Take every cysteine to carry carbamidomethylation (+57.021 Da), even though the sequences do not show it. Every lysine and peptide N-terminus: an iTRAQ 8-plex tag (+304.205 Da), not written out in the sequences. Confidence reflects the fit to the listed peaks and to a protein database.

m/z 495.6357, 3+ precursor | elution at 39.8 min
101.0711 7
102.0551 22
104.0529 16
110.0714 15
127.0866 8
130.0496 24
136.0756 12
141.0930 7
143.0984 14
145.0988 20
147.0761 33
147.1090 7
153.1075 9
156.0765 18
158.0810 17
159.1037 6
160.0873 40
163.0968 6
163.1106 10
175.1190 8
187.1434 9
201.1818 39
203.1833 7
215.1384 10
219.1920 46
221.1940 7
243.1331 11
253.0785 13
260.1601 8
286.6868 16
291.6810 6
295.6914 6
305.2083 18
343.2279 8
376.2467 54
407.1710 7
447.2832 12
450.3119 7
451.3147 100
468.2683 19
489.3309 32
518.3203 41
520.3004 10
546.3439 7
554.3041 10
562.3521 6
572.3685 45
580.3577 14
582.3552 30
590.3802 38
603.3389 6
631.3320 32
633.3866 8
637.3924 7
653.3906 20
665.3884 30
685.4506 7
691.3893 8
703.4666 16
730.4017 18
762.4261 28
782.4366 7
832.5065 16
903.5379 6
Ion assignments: immonium E (102.0551), immonium M (104.0529), y2²⁺ (291.6810), tag ion (305.2083), b1 (376.2467), y1 (451.3147), b2 (489.3309), b3-H2O (572.3685), y2 (582.3552), b3 (590.3802), y3 (653.3906), b4-H2O (685.4506), b4 (703.4666), y4 (782.4366), b5 (832.5065), b6 (903.5379)
Peptide: AITLEAMK, 99%
Theoretical neutral mass: 1483.8894 Da | Error: -2.8 ppm | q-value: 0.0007 | Residues whose order the peaks leave open: none

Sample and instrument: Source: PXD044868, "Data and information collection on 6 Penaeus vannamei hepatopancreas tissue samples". The biological source of the sample is Penaeus vannamei. Sample conditions: material: hepatopancreas; treatment: white spot syndrome virus infection; time: 12 h post infection. Proteins were proteolysed with trypsin. Acquired on Q Exactive HF.